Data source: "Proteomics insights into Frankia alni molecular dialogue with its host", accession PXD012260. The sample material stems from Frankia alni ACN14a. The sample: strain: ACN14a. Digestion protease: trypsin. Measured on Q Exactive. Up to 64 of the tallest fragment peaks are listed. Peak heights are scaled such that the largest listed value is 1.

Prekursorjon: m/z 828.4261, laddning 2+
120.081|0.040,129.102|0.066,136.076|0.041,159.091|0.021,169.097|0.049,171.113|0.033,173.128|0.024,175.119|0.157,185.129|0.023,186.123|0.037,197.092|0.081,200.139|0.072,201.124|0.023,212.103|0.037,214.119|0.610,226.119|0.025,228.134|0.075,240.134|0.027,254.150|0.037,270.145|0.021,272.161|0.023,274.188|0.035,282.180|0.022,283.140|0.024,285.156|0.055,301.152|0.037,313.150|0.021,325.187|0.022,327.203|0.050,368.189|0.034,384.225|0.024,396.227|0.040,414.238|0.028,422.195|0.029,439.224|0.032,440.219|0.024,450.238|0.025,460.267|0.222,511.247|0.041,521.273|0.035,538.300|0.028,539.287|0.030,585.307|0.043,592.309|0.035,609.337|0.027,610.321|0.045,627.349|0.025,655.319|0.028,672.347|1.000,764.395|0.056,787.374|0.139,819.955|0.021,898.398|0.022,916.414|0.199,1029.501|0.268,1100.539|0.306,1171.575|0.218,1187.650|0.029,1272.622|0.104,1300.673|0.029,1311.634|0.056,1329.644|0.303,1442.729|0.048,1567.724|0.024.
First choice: VNIGTAALEDPDWVR
Est. probability: 99%
Mods: none; Formula: C73H114N20O24; Calculated monoisotopic mass: 1654.8315 Da; Explained intensity: 82%; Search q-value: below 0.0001; Neutral mass: 1654.838 Da; Order not shown by the fragments: V1-N2, P11-D12
Assigned peaks:
120.081|0.040 [unknown],129.102|0.066 [unknown],136.076|0.041 [unknown],159.091|0.021 [immonium W],169.097|0.049 [unknown],171.113|0.033 [internal-IG],173.128|0.024 [unknown],175.119|0.157 [y1],185.129|0.023 [internal-AL],186.123|0.037 [a2],197.092|0.081 [b2-NH3],200.139|0.072 [internal-NI-CO],201.124|0.023 [unknown],212.103|0.037 [unknown],214.119|0.610 [b2],226.119|0.025 [unknown],228.134|0.075 [internal-NI],240.134|0.027 [unknown],254.150|0.037 [internal-IGT-H2O],270.145|0.021 [unknown],272.161|0.023 [internal-IGT],274.188|0.035 [y2],282.180|0.022 [unknown],283.140|0.024 [unknown],285.156|0.055 [internal-NIG],301.152|0.037 [internal-GTAA],313.150|0.021 [unknown],325.187|0.022 [unknown],327.203|0.050 [b3],368.189|0.034 [unknown],384.225|0.024 [b4],396.227|0.040 [unknown],414.238|0.028 [unknown],422.195|0.029 [unknown],439.224|0.032 [unknown],440.219|0.024 [unknown],450.238|0.025 [unknown],460.267|0.222 [y3],511.247|0.041 [unknown],521.273|0.035 [unknown],538.300|0.028 [b6-H2O],539.287|0.030 [b6-NH3],585.307|0.043 [unknown],592.309|0.035 [unknown],609.337|0.027 [b7-H2O],610.321|0.045 [b7-NH3],627.349|0.025 [b7],655.319|0.028 [y5-NH3],672.347|1.000 [y5],764.395|0.056 [unknown],787.374|0.139 [y6],819.955|0.021 [unknown],898.398|0.022 [y7-H2O],916.414|0.199 [y7],1029.501|0.268 [y8],1100.539|0.306 [y9],1171.575|0.218 [y10],1187.650|0.029 [unknown],1272.622|0.104 [y11],1300.673|0.029 [unknown],1311.634|0.056 [y12-H2O],1329.644|0.303 [y12],1442.729|0.048 [y13],1567.724|0.024 [unknown].